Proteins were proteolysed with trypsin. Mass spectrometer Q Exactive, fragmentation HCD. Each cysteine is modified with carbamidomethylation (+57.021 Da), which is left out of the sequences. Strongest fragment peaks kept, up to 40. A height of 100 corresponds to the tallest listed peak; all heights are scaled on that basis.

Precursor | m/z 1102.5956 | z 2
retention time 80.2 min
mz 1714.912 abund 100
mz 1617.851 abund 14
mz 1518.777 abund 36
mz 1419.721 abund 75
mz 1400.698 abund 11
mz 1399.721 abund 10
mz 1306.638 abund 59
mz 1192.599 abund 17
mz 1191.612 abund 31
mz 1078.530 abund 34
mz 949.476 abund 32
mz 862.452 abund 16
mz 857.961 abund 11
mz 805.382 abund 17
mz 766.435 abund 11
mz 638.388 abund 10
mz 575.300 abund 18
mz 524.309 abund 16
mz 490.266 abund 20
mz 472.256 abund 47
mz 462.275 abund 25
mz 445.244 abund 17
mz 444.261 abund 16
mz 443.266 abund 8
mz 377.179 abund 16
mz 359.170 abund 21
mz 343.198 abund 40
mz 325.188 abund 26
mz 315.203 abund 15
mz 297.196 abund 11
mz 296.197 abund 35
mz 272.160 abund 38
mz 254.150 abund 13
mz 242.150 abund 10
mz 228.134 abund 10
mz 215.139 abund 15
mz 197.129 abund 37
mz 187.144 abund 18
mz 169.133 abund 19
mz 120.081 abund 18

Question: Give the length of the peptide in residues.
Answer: It has 21 residues.

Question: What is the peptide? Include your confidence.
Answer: TLGAFPVVIDLESSTVEEVAK
Match confidence: highly likely

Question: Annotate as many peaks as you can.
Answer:
- 120.081: immonium F
- 187.144: a2
- 197.129: b2-18
- 215.139: b2
- 242.150: internal-LGA
- 254.150: b3-18
- 272.160: b3
- 296.197: internal-PVV
- 315.203: a4
- 325.188: b4-18
- 343.198: b4
- 443.266: internal-FPVV
- 472.256: b5-18
- 490.266: b5
- 524.309: internal-PVVID
- 575.300: y5
- 857.961: y16^2
- 862.452: y8
- 949.476: y9
- 1078.530: y10
- 1191.612: y11
- 1306.638: y12
- 1419.721: y13
- 1518.777: y14
- 1617.851: y15
- 1714.912: y16

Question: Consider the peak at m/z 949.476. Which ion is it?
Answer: Assignment for m/z 949.476: y9, i.e. the last 9 residues (SSTVEEVAK), charge 1+.